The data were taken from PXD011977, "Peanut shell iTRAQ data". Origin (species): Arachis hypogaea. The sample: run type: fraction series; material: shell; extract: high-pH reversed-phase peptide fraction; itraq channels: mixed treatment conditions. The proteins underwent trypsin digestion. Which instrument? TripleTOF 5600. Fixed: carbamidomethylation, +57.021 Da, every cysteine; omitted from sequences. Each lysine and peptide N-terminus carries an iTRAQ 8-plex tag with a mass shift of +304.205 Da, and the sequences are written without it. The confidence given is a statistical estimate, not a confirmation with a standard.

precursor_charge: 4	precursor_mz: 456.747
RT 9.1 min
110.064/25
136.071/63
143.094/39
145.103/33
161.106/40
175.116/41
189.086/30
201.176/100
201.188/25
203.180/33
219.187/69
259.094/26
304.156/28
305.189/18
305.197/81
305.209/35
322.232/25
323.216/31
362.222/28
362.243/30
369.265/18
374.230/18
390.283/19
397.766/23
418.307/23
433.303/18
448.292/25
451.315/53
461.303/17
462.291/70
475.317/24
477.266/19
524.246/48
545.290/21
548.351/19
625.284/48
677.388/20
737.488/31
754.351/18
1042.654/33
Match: KGEFETGYER (prob. 0.99)
Elemental formula: C67[13C]14H126N20[15N]2O25
Share of listed intensity explained: 24%
Cleavages seen: 8 of 9
Order taken from the database: G7-Y8
Peaks accounted for: 175.116 -> y_1 | 304.156 -> y_2 | 305.209 -> cleaved tag | 369.265 -> b_1++ | 397.766 -> b_2++ | 462.291 -> b_3++ | 524.246 -> y_4 | 625.284 -> y_5 | 754.351 -> y_6